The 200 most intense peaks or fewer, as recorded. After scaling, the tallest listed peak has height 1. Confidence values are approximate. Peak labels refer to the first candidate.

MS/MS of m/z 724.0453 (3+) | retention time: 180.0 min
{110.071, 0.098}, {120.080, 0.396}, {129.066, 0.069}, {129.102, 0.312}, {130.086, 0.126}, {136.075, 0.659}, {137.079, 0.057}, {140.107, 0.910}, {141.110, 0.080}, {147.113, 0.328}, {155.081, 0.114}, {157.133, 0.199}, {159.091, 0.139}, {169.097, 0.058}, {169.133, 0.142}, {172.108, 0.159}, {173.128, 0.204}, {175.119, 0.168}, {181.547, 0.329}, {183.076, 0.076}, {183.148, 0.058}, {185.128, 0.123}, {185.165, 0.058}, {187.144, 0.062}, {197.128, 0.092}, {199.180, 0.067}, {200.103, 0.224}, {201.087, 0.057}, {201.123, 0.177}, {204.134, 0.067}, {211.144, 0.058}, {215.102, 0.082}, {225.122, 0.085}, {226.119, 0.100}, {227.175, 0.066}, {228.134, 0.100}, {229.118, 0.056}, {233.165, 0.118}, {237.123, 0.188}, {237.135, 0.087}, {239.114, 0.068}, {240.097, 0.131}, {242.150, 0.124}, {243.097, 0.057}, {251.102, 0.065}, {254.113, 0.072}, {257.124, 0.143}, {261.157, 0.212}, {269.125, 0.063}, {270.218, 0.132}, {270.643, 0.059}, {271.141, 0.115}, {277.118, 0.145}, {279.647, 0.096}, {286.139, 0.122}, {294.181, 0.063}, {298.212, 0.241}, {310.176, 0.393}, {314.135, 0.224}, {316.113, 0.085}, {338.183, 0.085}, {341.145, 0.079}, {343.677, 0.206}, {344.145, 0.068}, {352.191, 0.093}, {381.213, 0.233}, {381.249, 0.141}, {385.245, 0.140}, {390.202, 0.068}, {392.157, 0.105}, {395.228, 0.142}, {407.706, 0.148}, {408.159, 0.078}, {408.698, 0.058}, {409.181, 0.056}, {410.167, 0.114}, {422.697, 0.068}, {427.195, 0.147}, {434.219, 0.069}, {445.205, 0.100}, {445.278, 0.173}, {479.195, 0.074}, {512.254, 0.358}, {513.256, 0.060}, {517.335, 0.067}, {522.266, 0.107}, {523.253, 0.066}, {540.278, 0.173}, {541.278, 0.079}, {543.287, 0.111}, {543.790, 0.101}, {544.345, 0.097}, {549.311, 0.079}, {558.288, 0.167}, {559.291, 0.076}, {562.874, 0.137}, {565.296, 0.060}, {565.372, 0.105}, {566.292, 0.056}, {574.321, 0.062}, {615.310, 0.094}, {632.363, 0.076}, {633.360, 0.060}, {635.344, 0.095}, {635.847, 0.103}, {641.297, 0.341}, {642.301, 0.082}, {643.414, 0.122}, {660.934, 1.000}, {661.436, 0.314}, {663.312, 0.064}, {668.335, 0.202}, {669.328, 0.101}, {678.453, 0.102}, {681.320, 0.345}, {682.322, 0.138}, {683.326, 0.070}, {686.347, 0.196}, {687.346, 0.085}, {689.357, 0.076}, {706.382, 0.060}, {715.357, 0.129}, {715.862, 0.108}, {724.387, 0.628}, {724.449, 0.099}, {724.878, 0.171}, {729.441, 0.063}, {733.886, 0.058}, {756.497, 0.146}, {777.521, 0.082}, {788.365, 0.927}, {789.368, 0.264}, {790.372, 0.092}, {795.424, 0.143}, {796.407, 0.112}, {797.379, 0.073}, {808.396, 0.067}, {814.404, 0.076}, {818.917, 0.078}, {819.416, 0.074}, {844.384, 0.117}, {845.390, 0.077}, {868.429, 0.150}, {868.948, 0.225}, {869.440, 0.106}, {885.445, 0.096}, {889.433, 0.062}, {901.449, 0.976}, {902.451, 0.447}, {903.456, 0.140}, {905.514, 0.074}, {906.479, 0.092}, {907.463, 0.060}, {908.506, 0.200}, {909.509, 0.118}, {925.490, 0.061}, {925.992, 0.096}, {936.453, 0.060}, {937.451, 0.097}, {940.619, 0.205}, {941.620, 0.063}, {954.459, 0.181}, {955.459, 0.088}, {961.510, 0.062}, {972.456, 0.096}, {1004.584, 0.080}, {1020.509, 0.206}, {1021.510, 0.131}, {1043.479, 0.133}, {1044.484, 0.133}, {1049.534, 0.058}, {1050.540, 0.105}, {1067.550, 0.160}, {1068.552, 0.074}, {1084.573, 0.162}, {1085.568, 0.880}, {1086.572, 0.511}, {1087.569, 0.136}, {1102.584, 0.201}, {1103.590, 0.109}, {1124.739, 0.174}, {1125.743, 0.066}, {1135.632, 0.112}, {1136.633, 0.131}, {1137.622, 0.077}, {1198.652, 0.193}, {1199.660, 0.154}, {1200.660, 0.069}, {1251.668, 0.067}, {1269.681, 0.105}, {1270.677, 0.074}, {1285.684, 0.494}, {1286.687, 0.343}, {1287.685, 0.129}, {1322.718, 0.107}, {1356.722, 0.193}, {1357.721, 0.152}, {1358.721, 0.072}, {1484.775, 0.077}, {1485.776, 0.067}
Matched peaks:
mz,ion
147.113,y1
310.176,y2
381.213,y3
512.254,y4
641.297,y5
788.365,y6
901.449,y7
543.287,y8(2+)
1198.652,y9
1285.684,y10
1356.722,y11
1484.775,y12
200.103,b2
271.141,b3
445.205,b5
558.288,b6
686.347,b7
814.404,b8
885.445,b9
1085.568,b11
1269.681,b12
635.344,b12(2+)
129.102,y1-18
130.086,y1-17
733.886,y12-18(2+)
183.076,b2-17
254.113,b3-17
341.145,b4-17
427.195,b5-18
540.278,b6-18
668.335,b7-18
797.379,b8-17
954.459,b10-18
1067.550,b11-18
1251.668,b12-18
172.108,a2
173.128,int. SL-28
201.123,int. SL
242.150,int. LQ
257.124,int. QQ
270.218,int. LK[+56.0262]-28
277.118,int. FE
298.212,int. LK[+56.0262]
385.245,int. SLK[+56.0262]
390.202,int. LFE
408.159,int. FEM
445.278,int. K[+56.0262]LF
479.195,int. FEMA
574.321,int. K[+56.0262]LFE
120.080,imm. F
136.075,imm. Y
137.079,imm. Y+i
513.256,y4+i
541.278,b6-18+i
543.790,y8(2+)+i
559.291,b6+i
635.847,b12(2+)+i
642.301,y5+i
687.346,b7+i
789.368,y6+i
790.372,y6+2i
902.451,y7+i
903.456,y7+2i
955.459,b10-18+i
1068.552,b11-18+i
1086.572,b11+i
1087.569,b11+2i
1199.660,y9+i
1200.660,y9+2i
1270.677,b12+i
1286.687,y10+i
1287.685,y10+2i
1357.721,y11+i
1358.721,y11+2i
1485.776,y12+i
Best hit: QAASSLQQASLK[+56.0262]LFEMAYK - very likely
Error: +0.0 ppm
Neutral mass: 2169.114 Da

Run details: Species in the dataset: Escherichia coli and Homo sapiens. Experimental condition: strain: A549; material: cells; treatment: 4% formaldehyde fixation; dose: 1 mM labeling reagent; time: 30 min labeling; medium: Ham's F-12K with 10% FBS. The digest was prepared with trypsin. Fragmentation was carried out by HCD, with Orbitrap Eclipse as the instrument.